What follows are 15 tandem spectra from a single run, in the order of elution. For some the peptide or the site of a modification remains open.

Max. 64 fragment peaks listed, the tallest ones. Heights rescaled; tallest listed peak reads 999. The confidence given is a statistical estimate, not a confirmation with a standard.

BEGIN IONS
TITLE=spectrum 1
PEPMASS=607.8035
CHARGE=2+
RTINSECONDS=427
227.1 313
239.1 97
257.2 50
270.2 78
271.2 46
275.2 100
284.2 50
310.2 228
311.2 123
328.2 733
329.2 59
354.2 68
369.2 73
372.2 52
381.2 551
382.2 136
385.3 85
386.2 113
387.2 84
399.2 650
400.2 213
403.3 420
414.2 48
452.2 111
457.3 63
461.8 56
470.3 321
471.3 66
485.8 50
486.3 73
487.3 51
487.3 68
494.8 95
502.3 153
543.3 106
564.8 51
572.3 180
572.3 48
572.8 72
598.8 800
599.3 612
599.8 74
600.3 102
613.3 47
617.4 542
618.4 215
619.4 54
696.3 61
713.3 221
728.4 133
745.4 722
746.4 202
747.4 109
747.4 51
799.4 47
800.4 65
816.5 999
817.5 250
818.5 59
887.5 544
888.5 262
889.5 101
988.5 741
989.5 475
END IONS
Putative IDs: {"[+26.0157]-AETAAQDVQQK": "75%", "other": "25%"}
Precursor neutral mass: 1213.592 Da
Annotation: 227.1: b2 | 257.2: y2-18 | 275.2: y2 | 310.2: b3-18 | 328.2: b3 | 381.2: b4-18 | 382.2: b4-18 isotope | 385.3: y3-18 | 386.2: y3-17 | 399.2: b4 | 400.2: b4 isotope | 403.3: y3 | 452.2: b5-18 | 470.3: b5 | 471.3: b5 isotope | 494.8: y9^2 | 502.3: y4 | 598.8: p-18^2 | 617.4: y5 | 618.4: y5 isotope | 696.3: b7-17 | 713.3: b7 | 728.4: y6-17 | 745.4: y6 | 746.4: y6 isotope | 799.4: y7-17 | 816.5: y7 | 817.5: y7 isotope | 887.5: y8 | 888.5: y8 isotope | 988.5: y9 | 989.5: y9 isotope

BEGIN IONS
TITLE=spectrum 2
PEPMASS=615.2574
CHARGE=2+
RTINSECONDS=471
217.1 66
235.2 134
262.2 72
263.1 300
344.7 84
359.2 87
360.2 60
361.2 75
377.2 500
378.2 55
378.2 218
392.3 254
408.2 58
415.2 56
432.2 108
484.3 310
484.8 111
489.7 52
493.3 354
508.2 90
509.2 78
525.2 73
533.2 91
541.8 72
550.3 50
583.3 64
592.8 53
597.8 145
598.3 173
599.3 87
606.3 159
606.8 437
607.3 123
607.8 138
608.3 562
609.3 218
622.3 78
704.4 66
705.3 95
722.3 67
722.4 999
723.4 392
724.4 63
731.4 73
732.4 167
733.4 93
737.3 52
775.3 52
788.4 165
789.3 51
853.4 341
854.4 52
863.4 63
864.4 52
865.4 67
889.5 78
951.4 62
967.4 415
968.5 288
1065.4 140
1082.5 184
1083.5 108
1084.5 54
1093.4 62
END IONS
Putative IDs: {"FDNMNDTSASK": "99%"}
Bond coverage: 8 of 10; Taxon: Saccharomyces cerevisiae; Precursor neutral mass: 1228.500 Da; Residues whose order the peaks leave open: S8-S10
Annotation: 217.1: y2-17 | 235.2: a2 | 263.1: b2 | 359.2: b3-18 | 377.2: b3 | 378.2: b3 isotope | 392.3: y4 | 484.3: y9^2 | 493.3: y5 | 508.2: b4 | 541.8: y10^2 | 606.3: p-18^2 | 608.3: y6 | 609.3: y6 isotope | 622.3: b5 | 704.4: y7-18 | 705.3: y7-17 | 722.4: y7 | 723.4: y7 isotope | 737.3: b6 | 853.4: y8 | 854.4: y8 isotope | 967.4: y9 | 968.5: y9 isotope | 1065.4: b10-18 or y10-17 | 1082.5: y10 | 1083.5: b10 | 1084.5: b10 isotope

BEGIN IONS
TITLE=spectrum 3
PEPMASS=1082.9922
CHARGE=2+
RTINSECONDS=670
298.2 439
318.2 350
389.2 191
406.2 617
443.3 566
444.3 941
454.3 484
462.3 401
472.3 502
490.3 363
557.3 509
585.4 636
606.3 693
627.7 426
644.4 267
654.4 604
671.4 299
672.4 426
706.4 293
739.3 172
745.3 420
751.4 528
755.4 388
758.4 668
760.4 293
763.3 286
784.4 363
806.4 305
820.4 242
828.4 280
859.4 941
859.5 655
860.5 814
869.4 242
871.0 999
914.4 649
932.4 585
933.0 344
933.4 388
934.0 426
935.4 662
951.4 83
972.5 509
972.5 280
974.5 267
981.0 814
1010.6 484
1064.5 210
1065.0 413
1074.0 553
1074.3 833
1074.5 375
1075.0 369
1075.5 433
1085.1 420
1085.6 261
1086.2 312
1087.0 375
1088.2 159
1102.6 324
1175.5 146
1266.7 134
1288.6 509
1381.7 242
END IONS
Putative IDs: {"STLSTDTNDEELTSNNPAQK": "99%"}
Bond coverage: 13 of 19; Taxon: Saccharomyces cerevisiae; Precursor neutral mass: 2163.970 Da; Residues whose order the peaks leave open: S1-L3, D6-T7, P17-K20
Annotation: 389.2: b4 | 443.3: y4 | 462.3: a5 | 472.3: b5-18 | 490.3: b5 | 557.3: y5 | 671.4: y6 | 706.4: b7 | 758.4: y7 | 820.4: b8 | 859.4: y8 | 932.4: y17^2 | 935.4: b9 | 972.5: y9 | 1064.5: b10 | 1074.3: p-18^2 | 1175.5: b11-18 | 1288.6: b12-18

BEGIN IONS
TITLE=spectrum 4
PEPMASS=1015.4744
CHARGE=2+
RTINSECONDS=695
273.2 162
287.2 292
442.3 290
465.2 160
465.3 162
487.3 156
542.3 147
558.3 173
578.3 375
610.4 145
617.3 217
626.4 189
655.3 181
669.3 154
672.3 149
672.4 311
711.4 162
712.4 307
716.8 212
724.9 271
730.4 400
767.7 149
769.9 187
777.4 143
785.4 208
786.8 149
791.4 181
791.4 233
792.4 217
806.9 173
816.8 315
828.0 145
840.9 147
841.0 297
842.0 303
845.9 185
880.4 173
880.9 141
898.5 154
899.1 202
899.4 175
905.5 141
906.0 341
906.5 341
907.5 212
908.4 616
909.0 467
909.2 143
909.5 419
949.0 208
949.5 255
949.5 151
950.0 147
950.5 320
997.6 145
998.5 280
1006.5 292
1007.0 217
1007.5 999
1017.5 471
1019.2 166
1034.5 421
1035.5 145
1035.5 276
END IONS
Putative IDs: {"TLGAGSANGPAVNEGRDIESD": "99%"}
Bond coverage: 7 of 20; Taxon: Saccharomyces cerevisiae; Precursor neutral mass: 2028.934 Da; Residues whose order the peaks leave open: T1-L2, G3-S6, G9-V12, N13-E14, G15-R16, D17-D21
Annotation: 487.3: b6 | 558.3: b7 | 578.3: y5 | 655.3: b8-17 | 672.4: b8 | 711.4: b9-18 | 712.4: b9-17 | 791.4: y7 | 908.4: y19^2 | 1006.5: p-18^2 | 1034.5: y9 | 1035.5: y9 isotope

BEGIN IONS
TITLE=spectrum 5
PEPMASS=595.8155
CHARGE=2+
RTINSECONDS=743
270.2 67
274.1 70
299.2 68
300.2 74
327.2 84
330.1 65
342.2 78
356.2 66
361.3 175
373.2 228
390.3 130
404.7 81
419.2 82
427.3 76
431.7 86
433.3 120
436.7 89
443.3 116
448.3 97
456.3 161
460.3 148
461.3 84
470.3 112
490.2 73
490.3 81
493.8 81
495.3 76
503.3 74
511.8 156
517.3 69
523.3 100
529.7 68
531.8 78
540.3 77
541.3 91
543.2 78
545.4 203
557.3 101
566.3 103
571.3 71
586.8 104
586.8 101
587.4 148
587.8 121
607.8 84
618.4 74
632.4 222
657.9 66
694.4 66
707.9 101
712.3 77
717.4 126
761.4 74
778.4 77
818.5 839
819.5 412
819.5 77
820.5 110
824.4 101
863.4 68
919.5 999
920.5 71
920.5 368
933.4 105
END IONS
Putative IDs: {"SAITGESLAVDK": "99%"}
Bond coverage: 6 of 11; Taxon: Saccharomyces cerevisiae; Precursor neutral mass: 1189.616 Da; Residues whose order the peaks leave open: S1-I3, L8-A9, V10-K12
Annotation: 356.2: b4-17 | 361.3: y3 | 373.2: b4 | 460.3: y9^2 | 541.3: b6-18 | 545.4: y5 | 586.8: p-18^2 | 618.4: a7 | 632.4: y6 | 761.4: y7 | 818.5: y8 | 819.5: y8 isotope | 919.5: y9 | 920.5: y9 isotope

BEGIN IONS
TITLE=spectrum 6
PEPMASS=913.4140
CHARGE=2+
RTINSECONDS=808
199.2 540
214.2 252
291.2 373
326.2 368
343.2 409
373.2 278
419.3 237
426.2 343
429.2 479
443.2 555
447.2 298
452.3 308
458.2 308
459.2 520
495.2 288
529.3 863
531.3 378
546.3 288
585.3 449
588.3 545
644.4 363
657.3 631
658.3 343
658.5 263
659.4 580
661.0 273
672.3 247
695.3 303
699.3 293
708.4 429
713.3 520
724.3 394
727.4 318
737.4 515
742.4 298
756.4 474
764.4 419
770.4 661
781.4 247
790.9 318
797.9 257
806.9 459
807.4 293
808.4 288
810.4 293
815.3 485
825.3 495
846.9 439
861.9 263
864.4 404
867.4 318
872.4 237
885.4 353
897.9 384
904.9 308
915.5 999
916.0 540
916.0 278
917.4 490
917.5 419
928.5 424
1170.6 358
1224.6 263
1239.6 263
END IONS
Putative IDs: {"NVEDAQLDVEQGVGHTD": "99%"}
Bond coverage: 10 of 16; Taxon: Saccharomyces cerevisiae; Precursor neutral mass: 1824.813 Da; Residues whose order the peaks leave open: N1-V2, V9-E10, G12-V13, G14-D17
Annotation: 214.2: b2 | 326.2: b3-17 | 343.2: b3 | 429.2: y4 | 458.2: b4 | 529.3: b5 | 585.3: y6 | 657.3: b6 | 658.3: b6 isotope | 713.3: y7 | 742.4: a7 or y14^2 | 770.4: b7 | 797.9: y15-18^2 | 806.9: y15^2 | 867.4: b8-18 | 885.4: b8 | 1224.6: b11-17

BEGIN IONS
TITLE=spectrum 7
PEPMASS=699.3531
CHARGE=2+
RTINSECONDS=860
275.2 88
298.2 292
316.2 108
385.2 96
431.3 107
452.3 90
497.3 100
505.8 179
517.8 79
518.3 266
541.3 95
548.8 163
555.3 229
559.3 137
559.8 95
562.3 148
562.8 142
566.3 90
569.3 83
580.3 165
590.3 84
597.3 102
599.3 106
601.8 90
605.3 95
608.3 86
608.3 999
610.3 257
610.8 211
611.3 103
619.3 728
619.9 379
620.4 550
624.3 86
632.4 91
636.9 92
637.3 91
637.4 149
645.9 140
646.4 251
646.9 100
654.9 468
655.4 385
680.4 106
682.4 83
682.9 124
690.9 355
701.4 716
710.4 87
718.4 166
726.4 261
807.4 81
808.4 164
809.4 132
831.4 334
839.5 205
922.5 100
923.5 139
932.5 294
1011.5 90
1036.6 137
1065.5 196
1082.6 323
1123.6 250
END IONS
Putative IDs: {"TTIDQLHNSLNAA": "99%"}
Bond coverage: 8 of 12; Taxon: Saccharomyces cerevisiae; Precursor neutral mass: 1396.692 Da; Residues whose order the peaks leave open: T1-I3, H7-N8, S9-L10
Annotation: 275.2: y3 | 298.2: b3-18 | 316.2: b3 | 431.3: b4 | 541.3: b5-18 | 559.3: b5 | 619.3: b11^2 | 654.9: b12^2 | 726.4: y7 | 839.5: y8 | 923.5: b8 | 1065.5: y10-17 | 1082.6: y10 | 1123.6: b10

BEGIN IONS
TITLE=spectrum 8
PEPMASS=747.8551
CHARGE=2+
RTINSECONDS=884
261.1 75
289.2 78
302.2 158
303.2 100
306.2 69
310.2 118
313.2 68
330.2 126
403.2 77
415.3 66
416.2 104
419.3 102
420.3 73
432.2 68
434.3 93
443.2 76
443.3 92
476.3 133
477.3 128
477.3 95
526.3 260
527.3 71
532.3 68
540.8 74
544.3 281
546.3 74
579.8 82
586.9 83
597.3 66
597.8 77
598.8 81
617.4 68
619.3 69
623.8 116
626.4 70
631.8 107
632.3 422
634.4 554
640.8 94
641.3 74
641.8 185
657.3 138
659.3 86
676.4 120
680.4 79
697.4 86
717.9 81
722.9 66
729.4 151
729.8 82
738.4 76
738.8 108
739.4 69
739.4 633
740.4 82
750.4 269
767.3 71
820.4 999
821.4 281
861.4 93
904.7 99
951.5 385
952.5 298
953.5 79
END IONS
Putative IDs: {"TLSNQMADSAGLMR": "99%"}
Bond coverage: 10 of 13; Taxon: Saccharomyces cerevisiae; Precursor neutral mass: 1493.696 Da; Residues whose order the peaks leave open: A7-D8, S9-A10, M13-R14
Annotation: 289.2: y2-17 | 302.2: b3 | 306.2: y2 | 416.2: b4 | 419.3: y3 | 476.3: y4 | 526.3: b5-18 | 544.3: b5 | 597.3: y11^2 | 617.4: y6-17 | 634.4: y6 | 640.8: y12^2 | 657.3: b6-18 | 697.4: y13^2 | 729.4: b7-17 | 738.8: p-18^2 | 820.4: y8 | 821.4: y8 isotope | 861.4: b8 | 951.5: y9 | 952.5: y9 isotope

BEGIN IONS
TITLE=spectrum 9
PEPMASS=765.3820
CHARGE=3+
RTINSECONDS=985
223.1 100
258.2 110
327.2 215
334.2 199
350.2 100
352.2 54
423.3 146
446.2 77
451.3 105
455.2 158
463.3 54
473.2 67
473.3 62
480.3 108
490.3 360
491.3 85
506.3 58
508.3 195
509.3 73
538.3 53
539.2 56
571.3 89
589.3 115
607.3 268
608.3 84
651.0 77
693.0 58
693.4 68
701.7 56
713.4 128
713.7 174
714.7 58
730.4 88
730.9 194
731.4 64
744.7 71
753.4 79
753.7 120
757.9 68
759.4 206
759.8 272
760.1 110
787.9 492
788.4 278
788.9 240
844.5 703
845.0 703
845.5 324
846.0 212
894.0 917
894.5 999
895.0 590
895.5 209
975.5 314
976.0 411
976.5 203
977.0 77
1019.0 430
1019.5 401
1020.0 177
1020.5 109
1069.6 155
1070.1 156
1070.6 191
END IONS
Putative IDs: {"GVTSYVIDTGVNINHK[+58.0055]DFEK": "65%", "other": "35%"}
Precursor neutral mass: 2293.124 Da
Annotation: 258.2: b3 | 327.2: b4-18 | 423.3: y3 | 480.3: a5 | 490.3: b5-18 | 491.3: b5-18 isotope | 508.3: b5 | 509.3: b5 isotope | 538.3: y4 | 589.3: b6-18 | 607.3: b6 | 608.3: b6 isotope | 713.7: y18^3 | 730.4: y12^2 | 759.8: p-18^3 | 787.9: y13^2 | 844.5: y14^2 | 894.0: y15^2 | 975.5: y7 | 1019.0: y17^2 | 1069.6: y18^2 | 1070.6: y8-18

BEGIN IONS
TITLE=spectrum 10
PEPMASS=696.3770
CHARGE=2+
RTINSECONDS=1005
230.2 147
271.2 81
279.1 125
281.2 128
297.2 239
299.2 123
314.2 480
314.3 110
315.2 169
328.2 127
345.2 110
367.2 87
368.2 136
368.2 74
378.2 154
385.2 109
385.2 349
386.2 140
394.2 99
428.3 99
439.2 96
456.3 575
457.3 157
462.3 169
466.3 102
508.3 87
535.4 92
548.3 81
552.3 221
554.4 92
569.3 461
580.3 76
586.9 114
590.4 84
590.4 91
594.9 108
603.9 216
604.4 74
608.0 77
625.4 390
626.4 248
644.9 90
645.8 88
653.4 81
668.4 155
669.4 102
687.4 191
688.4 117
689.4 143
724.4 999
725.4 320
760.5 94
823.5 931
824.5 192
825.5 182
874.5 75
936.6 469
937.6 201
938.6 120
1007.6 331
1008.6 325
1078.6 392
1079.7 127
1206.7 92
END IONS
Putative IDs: {"NAQAALVVYDVTK": "99%"}
Bond coverage: 8 of 12; Taxon: Saccharomyces cerevisiae; Precursor neutral mass: 1390.739 Da; Residues whose order the peaks leave open: N1-A2, D10-K13
Annotation: 230.2: y2-18 | 297.2: b3-17 | 314.2: b3 | 367.2: b4-18 | 368.2: b4-17 | 385.2: b4 | 428.3: a5 | 439.2: b5-17 | 456.3: b5 | 457.3: b5 isotope | 462.3: y4 | 552.3: b6-17 | 569.3: b6 | 603.9: y11^2 | 625.4: y5 | 668.4: b7 | 687.4: p-18^2 | 724.4: y6 | 725.4: y6 isotope | 823.5: y7 | 824.5: y7 isotope | 936.6: y8 | 937.6: y8 isotope | 1007.6: y9 | 1078.6: y10 | 1079.7: y10 isotope | 1206.7: y11

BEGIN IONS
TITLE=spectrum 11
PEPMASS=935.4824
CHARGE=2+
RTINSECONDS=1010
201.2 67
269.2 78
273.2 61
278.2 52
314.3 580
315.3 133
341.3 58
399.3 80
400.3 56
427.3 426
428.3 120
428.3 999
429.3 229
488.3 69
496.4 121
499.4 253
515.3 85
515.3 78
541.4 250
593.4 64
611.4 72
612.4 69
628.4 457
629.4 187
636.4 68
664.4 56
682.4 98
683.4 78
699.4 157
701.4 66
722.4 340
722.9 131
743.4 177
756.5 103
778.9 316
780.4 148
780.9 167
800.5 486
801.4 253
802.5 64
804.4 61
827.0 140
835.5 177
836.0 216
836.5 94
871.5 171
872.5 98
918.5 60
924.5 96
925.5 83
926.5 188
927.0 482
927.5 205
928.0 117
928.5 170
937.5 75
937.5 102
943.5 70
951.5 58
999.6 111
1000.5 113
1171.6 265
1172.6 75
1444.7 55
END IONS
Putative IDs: {"SLLLNSAGDAQGDEAPALK": "99%"}
Bond coverage: 12 of 18; Taxon: Saccharomyces cerevisiae; Precursor neutral mass: 1868.950 Da; Residues whose order the peaks leave open: S1-L2, S6-A7, D13-E14, P16-K19
Annotation: 201.2: b2 | 314.3: b3 | 399.3: a4 | 427.3: b4 | 428.3: y4 | 429.3: y4 isotope | 499.4: y5 | 541.4: b5 | 628.4: y6 or b6 | 682.4: b7-17 | 699.4: b7 | 722.4: y15^2 | 743.4: y7 | 756.5: b8 | 778.9: y16^2 | 800.5: y8 | 801.4: y8 isotope | 835.5: y17^2 | 871.5: b9 | 872.5: b9 isotope | 924.5: b10-18 | 926.5: p-18^2 | 928.5: y9 | 999.6: y10 | 1171.6: y12 | 1172.6: y12 isotope

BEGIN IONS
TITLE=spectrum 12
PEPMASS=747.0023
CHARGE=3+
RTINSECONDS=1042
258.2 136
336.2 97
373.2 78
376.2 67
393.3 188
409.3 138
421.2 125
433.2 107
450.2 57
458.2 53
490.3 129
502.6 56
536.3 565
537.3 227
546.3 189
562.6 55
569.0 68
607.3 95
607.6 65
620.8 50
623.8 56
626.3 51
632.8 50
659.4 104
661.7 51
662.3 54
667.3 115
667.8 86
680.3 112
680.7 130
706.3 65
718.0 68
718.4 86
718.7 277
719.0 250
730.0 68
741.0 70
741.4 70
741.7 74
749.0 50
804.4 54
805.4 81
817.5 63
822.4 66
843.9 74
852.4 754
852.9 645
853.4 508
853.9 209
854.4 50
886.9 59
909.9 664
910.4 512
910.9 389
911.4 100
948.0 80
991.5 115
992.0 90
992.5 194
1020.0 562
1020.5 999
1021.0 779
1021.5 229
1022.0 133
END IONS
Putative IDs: not identified
Precursor neutral mass: 2237.985 Da

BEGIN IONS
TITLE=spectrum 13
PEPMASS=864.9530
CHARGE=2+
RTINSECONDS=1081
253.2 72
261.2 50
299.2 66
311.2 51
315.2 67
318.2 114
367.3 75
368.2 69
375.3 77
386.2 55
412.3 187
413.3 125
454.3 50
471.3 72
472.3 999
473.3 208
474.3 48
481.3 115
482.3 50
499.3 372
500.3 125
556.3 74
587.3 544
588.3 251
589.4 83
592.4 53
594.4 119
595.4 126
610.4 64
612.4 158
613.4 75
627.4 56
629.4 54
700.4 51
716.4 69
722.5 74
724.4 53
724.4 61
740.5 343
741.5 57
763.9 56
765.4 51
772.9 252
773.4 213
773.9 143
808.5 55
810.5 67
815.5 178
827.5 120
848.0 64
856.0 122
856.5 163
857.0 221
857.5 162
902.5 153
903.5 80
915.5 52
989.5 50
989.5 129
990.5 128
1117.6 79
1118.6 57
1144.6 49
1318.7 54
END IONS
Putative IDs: {"IALNSLQSSDIDPDLK": "99%"}
Bond coverage: 13 of 15; Taxon: Saccharomyces cerevisiae; Precursor neutral mass: 1727.891 Da; Residues whose order the peaks leave open: D14-K16
Annotation: 375.3: y3 | 412.3: b4 | 454.3: y4-18 | 471.3: a5 | 472.3: y4 | 473.3: y4 isotope | 481.3: b5-18 | 499.3: b5 | 500.3: b5 isotope | 587.3: y5 | 588.3: y5 isotope | 594.4: b6-18 | 595.4: b6-17 | 612.4: b6 | 613.4: b6 isotope | 700.4: y6 | 716.4: y13^2 | 722.5: b7-18 | 740.5: b7 | 741.5: b7 isotope | 772.9: y14^2 | 808.5: y15^2 | 810.5: b8-17 | 815.5: y7 | 827.5: b8 | 856.0: p-18^2 | 902.5: y8 | 903.5: y8 isotope | 989.5: y9 | 1117.6: y10 | 1118.6: y10 isotope

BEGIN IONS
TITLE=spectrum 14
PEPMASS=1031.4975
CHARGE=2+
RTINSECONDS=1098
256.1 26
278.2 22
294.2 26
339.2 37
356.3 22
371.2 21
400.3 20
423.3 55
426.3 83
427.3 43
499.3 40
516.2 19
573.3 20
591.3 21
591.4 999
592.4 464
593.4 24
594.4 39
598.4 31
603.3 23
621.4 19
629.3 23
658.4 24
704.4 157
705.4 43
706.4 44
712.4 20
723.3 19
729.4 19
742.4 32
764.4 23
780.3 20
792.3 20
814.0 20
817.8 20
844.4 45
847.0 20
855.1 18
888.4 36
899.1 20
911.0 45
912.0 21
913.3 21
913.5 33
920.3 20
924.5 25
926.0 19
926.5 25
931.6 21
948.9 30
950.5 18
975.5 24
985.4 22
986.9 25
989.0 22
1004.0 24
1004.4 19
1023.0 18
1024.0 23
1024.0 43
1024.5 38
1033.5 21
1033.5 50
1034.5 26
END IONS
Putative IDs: {"LQEQSGNMDQNLLPAEKF": "90%"}
Bond coverage: 9 of 17; Taxon: Saccharomyces cerevisiae; Precursor neutral mass: 2060.980 Da; Residues whose order the peaks leave open: L1-Q2, S5-M8, D9-Q10, N11-L12, P14-A15, K17-F18
Annotation: 294.2: y2 | 371.2: b3 | 423.3: y3 | 499.3: b4 | 573.3: y5-18 | 591.4: y5 | 592.4: y5 isotope | 704.4: y6 | 705.4: y6 isotope | 888.4: b8 | 911.0: y16^2 | 931.6: y8 | 985.4: b9-18

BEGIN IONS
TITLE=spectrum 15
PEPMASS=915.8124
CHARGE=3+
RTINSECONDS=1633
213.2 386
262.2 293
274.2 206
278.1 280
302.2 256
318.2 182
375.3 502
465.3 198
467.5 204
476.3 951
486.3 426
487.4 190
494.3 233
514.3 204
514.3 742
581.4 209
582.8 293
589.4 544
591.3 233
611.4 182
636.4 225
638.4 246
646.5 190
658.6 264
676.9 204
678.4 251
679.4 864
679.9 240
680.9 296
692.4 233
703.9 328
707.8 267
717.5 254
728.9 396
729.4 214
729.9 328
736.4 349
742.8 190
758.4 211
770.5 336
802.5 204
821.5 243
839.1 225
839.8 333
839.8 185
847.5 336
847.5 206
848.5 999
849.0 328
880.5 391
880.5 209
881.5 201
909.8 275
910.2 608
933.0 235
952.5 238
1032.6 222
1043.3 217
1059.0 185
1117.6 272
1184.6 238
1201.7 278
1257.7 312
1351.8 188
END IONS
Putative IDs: {"IVMGLYGLTTPQTVENFYQLTISR with an M+1 precursor": "70%", "IVMGLYGLTTPQTVEN[+0.9840]FYQLTISR": "15%", "other": "15%"}
Either deamidation, or the instrument picked a heavier isotope.
Taxon: Saccharomyces cerevisiae; Precursor neutral mass: 2744.415 Da (M+1 peak)
Annotation under the best match: 213.2: b2 | 262.2: y2 | 375.3: y3 | 476.3: y4 | 486.3: a5 | 514.3: b5 | 589.4: y5 | 679.4: b13-18^2 | 717.5: y6 | 728.9: b14-18^2 | 802.5: b15^2 | 847.5: b8 | 848.5: y14^2 | 880.5: y7 | 909.8: p-18^3 | 933.0: b17^2 | 1351.8: y11-18

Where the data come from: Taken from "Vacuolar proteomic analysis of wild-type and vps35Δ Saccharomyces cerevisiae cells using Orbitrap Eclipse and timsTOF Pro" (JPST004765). The origin of the sample is Saccharomyces cerevisiae. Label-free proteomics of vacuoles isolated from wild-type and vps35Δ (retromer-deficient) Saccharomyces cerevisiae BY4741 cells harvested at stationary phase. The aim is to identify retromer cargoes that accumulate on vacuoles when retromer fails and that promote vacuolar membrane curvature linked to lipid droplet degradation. Experimental condition: strain: BY4741; material: isolated vacuoles; genotype: vps35 deletion; time: stationary phase. Cleaved with trypsin. Fragments were measured at unit resolution, so match them within 0.5 m/z.